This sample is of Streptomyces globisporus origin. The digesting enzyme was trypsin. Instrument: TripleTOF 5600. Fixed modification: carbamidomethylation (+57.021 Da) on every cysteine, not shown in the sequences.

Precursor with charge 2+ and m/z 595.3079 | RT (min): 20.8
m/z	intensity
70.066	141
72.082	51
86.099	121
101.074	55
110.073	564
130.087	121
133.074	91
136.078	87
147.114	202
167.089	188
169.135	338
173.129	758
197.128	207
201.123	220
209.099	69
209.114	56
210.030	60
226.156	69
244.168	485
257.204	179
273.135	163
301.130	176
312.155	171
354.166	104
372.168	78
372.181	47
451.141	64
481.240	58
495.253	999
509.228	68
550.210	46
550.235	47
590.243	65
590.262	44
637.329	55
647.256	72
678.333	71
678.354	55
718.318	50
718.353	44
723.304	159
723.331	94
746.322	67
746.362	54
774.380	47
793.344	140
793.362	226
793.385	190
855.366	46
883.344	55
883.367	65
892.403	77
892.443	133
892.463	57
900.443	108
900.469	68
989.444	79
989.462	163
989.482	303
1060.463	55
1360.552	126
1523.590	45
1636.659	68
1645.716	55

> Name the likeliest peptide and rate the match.
TVPVDYDGVPK, very strong

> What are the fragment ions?
| m/z | ion |
|---|---|
| 70.07 | Imm-P |
| 72.08 | Imm-V |
| 130.09 | y1-NH3 |
| 136.08 | Imm-Y |
| 147.11 | y1 |
| 169.14 | internal VP-CO |
| 173.13 | a2 |
| 197.13 | internal VP |
| 201.12 | b2 |
| 226.16 | y2-H2O |
| 244.17 | y2 |
| 312.16 | internal PVD |
| 495.25 | y9++ |
| 678.35 | y6 |
| 793.36 | y7 |
| 892.44 | y8 |
| 989.48 | y9 |

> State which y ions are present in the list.
y1, y2, y6, y7, y8 and y9.

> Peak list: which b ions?
b2.

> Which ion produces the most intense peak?
Assignment for m/z 495.253: y9++, i.e. the last 9 residues (PVDYDGVPK), charge 2+.

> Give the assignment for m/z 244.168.
The peak at m/z 244.168 is the ion y2, which here means the last 2 residues (PK), charge 1+.